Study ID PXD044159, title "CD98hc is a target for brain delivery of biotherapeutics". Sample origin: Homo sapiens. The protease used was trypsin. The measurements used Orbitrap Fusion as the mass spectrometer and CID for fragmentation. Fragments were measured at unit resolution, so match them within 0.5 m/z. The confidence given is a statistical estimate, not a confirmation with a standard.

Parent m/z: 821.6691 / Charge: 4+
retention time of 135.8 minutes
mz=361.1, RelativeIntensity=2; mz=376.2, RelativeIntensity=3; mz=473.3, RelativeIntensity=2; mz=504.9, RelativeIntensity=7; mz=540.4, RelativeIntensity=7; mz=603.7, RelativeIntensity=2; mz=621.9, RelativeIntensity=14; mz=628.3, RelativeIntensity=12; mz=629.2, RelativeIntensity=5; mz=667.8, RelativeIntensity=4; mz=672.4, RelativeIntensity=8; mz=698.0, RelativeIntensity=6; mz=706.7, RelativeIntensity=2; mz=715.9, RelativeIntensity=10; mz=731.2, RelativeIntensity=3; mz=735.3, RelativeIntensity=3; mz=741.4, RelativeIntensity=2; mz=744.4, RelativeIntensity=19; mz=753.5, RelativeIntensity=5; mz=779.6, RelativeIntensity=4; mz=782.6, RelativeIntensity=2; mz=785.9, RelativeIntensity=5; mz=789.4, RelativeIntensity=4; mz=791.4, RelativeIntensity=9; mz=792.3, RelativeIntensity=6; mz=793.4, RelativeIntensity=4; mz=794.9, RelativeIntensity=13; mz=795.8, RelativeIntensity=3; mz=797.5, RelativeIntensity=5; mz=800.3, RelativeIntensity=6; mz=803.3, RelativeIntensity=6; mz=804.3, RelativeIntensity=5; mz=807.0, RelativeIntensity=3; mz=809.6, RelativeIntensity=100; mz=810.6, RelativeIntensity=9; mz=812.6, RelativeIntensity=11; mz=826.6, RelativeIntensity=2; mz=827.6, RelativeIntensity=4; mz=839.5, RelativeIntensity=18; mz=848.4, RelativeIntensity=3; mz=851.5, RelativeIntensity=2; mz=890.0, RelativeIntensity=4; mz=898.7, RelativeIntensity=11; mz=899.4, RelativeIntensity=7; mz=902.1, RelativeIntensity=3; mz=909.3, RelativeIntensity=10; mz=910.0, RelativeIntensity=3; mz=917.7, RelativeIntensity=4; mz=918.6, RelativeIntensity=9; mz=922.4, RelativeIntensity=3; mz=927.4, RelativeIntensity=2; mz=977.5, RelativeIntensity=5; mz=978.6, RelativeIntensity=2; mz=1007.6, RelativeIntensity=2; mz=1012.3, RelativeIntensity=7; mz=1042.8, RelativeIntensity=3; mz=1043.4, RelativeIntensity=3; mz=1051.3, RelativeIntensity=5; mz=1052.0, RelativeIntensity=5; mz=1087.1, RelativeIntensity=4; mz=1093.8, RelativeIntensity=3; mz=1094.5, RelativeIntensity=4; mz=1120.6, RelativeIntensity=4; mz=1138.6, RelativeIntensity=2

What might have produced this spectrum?
[+229.1629]-VEGDTC[+57.0215]SLNEFTITGSTYAPIGEVHK[+229.1629]
Est. probability: 99%

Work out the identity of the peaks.
mz,ion
376.2,y1
621.9,y9++
715.9,y11++
744.4,y12++
794.9,y13++
839.5,b13-H2O++
851.5,y14++
898.7,b14++
902.1,y15++
918.6,b15-H2O++

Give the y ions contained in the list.
y1, y9, y11, y12, y13, y14 and y15.

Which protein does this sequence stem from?
Sarcoplasmic/endoplasmic reticulum calcium ATPase 2 (ATP2A2, P16615), residues 372 to 397.

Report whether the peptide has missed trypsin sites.
Count: 0.

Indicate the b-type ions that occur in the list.
b14.